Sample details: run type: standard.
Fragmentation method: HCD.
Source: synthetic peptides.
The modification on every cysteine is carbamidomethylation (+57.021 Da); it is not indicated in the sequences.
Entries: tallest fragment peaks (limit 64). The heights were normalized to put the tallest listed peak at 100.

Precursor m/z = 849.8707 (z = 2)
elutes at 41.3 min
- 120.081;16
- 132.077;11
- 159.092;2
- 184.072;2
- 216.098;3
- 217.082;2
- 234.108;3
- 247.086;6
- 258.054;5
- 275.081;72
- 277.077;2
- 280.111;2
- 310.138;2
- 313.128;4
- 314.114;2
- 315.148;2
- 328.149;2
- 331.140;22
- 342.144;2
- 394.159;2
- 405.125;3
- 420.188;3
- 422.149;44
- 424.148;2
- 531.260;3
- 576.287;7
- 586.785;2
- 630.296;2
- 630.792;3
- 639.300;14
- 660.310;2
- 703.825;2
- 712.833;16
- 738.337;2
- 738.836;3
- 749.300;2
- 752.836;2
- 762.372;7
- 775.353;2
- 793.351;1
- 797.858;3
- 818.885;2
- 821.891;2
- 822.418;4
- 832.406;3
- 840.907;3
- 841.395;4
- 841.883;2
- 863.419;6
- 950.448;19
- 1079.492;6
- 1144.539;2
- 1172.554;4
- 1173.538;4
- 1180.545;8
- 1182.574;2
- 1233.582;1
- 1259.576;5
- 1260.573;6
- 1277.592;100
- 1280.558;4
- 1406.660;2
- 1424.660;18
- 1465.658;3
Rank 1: NCFPTESTWRWQS [near certain]
PTMs: only the fixed ones | Calculated monoisotopic mass: 1697.7256 Da | Intensity explained: 78% | Neutral mass: 1697.727 Da | Order not fixed by the main ion series: N1-C2, Q12-S13
Matched peaks: 120.081 is imm(F) | 159.092 is imm(W) | 216.098 is y2-H2O | 217.082 is y2-NH3 | 234.108 is y2 | 247.086 is a2 | 258.054 is b2-NH3 | 275.081 is b2 | 310.138 is internal PTE-H2O | 315.148 is internal WQ | 328.149 is internal PTE | 394.159 is a3 | 405.125 is b3-NH3 | 420.188 is y3 | 422.149 is b3 | 576.287 is y4 | 630.296 is y10-H2O^2 | 630.792 is y10-NH3^2 | 639.300 is y10^2 | 703.825 is y11-H2O^2 | 712.833 is y11^2 | 749.300 is b6 | 762.372 is y5 | 863.419 is y6 | 950.448 is y7 | 1079.492 is y8 | 1180.545 is y9 | 1259.576 is y10-H2O | 1260.573 is y10-NH3 | 1277.592 is y10 | 1406.660 is y11-H2O | 1424.660 is y11